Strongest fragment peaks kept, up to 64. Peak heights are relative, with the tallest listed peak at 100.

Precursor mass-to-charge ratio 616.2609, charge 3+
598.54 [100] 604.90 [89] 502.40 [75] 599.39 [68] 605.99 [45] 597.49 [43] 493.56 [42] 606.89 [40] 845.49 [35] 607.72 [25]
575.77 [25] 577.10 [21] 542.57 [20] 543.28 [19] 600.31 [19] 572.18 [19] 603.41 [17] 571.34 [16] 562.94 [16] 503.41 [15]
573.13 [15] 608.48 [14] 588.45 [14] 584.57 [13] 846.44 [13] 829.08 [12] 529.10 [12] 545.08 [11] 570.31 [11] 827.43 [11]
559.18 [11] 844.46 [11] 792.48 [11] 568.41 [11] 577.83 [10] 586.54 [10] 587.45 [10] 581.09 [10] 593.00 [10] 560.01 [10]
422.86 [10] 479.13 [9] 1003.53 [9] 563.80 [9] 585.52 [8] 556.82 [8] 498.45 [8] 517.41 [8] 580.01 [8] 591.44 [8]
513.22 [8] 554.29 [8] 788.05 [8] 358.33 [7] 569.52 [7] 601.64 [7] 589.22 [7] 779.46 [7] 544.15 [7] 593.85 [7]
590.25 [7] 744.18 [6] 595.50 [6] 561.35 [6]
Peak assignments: 422.86 b8++, 502.40 y9++, 559.18 b5+ or y10++, 572.18 y5-H2O+ or b11++, 792.48 y7+, 1003.53 y9+
Shortlist:
  C[+57.0215]LGNNNGNPNSDDNSVR (90%)
Chemical formula: C69H111N27O31S; Calculated mass: 1845.7660 Da; Precursor error: -2.8 ppm; Protein match: VWFD domain-containing protein (A0A516EZ46); Species: Amphora coffeiformis; Observed mass: 1845.761 Da; Residues the ladder does not order: C1-N8, P9-N10, S11-R17

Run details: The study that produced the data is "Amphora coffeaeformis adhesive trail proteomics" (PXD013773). Sample species: Amphora coffeiformis. Proteins were cut into peptides with trypsin. Fragmentation technique: CID. Fragment m/z values are accurate only to about 0.5.